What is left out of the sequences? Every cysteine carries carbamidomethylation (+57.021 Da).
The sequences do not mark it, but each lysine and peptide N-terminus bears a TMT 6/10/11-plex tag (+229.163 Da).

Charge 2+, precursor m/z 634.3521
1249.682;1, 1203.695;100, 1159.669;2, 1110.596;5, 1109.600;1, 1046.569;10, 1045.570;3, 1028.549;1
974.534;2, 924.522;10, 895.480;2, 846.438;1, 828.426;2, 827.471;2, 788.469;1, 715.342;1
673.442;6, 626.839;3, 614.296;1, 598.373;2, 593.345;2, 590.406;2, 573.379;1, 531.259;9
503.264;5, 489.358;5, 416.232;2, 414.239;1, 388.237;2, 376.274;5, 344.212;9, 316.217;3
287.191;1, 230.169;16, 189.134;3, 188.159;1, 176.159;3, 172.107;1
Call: GEDM(ox)TLK [very likely, 90%]
Modified residues: oxidation on M4
Precursor error: +0.1 ppm
Backbone bonds with an ion: 6 of 6
Protein: Uncharacterized protein (NEMVEDRAFT_v1g246312, A7SN52)
Protein's organism: Nematostella vectensis
Neutral mass: 1266.690 Da
Residues the ladder does not order: none
Assignments: 376.274 y1 | 489.358 y2 | 590.406 y3 | 287.191 b1 | 416.232 b2 | 531.259 b3 | 573.379 y3-NH3 | 673.442 y4-CH4SO | 788.469 y5-CH4SO | 614.296 b4-CH4SO | 715.342 b5-CH4SO | 828.426 b6-CH4SO | 388.237 a2 | 503.264 a3 | 230.169 whole tag

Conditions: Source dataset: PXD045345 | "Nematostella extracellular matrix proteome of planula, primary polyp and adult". Sample origin: Nematostella vectensis. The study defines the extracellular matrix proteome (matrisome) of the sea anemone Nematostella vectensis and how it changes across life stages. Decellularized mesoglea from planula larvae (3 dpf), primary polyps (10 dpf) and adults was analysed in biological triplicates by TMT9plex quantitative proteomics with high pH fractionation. Sample conditions: material: decellularized mesoglea (extracellular matrix). The peptides result from digestion with trypsin. The data come from Q Exactive.